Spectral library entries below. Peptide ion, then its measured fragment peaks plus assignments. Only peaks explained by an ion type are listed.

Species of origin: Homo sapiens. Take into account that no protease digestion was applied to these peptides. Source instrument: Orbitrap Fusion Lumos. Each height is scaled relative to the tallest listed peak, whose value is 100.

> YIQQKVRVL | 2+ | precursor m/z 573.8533
101.071;3 (Q immonium)
132.102;6 (y1)
136.075;12 (Y immonium)
249.159;23 (a2)
387.270;5 (y3)
427.266;15 (y7-NH3^2)
458.770;12 (b7^2)
486.338;12 (y4)
492.320;6 (y8^2)
614.433;13 (y5)
742.490;28 (y6)
870.553;43 (y7)
1146.698;100 (p)
Conf.: very strong

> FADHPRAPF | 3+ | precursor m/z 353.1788
110.071;28 (H immonium)
120.081;88 (F immonium)
191.118;3 (a2)
225.098;4 (internal DH-CO)
253.093;8 (internal DH)
254.161;11 (internal PR)
263.138;9 (y2)
294.168;1 (y5^2)
324.129;9 (internal ADH)
325.198;6 (internal PRA)
334.175;2 (y3)
411.204;1 (y7-H2O^2)
490.276;5 (y4)
570.303;2 (y5-NH3)
587.329;100 (y5)
724.389;20 (y6)
839.417;1 (y7)
892.439;6 (b8)
910.449;3 (y8)
Conf.: very strong